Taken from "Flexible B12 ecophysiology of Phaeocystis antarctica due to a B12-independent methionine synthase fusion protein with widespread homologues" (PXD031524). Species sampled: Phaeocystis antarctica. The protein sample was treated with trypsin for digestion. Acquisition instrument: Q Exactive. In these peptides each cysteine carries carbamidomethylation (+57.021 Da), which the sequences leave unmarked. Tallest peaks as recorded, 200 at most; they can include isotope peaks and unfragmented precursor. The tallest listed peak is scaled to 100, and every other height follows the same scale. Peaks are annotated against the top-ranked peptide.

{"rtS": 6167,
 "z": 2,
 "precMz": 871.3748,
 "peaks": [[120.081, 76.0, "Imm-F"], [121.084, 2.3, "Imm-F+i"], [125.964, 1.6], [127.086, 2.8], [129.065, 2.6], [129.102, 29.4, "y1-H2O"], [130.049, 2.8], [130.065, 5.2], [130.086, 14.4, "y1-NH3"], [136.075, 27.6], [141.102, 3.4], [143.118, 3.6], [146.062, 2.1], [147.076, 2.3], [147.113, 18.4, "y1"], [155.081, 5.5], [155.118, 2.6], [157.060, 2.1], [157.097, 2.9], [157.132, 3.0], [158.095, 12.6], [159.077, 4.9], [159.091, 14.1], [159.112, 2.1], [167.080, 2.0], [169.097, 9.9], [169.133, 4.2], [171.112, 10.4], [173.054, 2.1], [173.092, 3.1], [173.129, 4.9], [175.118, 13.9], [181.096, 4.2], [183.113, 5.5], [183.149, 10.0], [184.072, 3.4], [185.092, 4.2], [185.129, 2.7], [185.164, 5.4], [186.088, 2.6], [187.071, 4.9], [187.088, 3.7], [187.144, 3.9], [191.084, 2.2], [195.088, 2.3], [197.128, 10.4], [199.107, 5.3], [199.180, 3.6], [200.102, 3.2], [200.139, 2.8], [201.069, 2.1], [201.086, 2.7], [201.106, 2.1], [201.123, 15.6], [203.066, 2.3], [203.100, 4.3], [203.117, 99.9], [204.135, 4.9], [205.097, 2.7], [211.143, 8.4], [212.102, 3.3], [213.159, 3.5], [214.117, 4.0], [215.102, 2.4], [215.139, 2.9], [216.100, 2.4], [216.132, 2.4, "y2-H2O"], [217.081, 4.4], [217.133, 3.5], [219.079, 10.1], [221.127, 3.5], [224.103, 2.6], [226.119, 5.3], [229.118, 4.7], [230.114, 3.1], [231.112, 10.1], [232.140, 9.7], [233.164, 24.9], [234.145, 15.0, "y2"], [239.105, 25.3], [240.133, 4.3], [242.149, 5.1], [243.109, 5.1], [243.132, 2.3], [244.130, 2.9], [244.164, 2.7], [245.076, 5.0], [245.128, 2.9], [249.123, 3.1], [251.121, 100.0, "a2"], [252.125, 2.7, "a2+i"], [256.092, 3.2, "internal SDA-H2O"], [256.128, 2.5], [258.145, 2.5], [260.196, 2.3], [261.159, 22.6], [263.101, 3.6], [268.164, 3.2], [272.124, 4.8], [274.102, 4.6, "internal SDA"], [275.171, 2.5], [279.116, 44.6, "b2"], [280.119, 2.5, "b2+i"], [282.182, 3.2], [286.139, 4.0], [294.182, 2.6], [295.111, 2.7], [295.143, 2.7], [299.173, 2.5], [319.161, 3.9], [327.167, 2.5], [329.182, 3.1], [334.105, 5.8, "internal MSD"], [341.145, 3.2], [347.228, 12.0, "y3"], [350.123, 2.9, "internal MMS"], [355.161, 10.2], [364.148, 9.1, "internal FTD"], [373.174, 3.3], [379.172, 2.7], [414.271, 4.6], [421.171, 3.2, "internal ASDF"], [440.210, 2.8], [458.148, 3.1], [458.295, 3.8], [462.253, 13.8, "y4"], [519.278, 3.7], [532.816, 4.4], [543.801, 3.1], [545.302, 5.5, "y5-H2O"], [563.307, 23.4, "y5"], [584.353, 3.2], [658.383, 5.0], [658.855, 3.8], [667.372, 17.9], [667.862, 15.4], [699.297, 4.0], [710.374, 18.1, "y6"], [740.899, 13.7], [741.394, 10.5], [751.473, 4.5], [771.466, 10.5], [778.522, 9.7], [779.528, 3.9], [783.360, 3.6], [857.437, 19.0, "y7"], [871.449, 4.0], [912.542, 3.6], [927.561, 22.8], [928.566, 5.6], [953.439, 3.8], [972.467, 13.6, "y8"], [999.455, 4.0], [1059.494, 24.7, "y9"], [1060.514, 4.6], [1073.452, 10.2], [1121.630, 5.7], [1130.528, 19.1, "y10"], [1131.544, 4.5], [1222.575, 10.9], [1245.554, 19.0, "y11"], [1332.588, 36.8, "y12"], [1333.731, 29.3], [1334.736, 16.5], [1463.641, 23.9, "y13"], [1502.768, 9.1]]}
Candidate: FMMSDASDFFTDLSK 0.99
Calculated mass: 1740.7375 Da; Precursor error: -1.4 ppm; Matched intensity: 39%; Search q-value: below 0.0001; Protein match: Uncharacterized protein (PANT1444_LOCUS8361, A0A7S0HLR3); Protein positions: 106-120; Measured neutral mass: 1740.735 Da; Order not fixed by the main ion series: F1-M2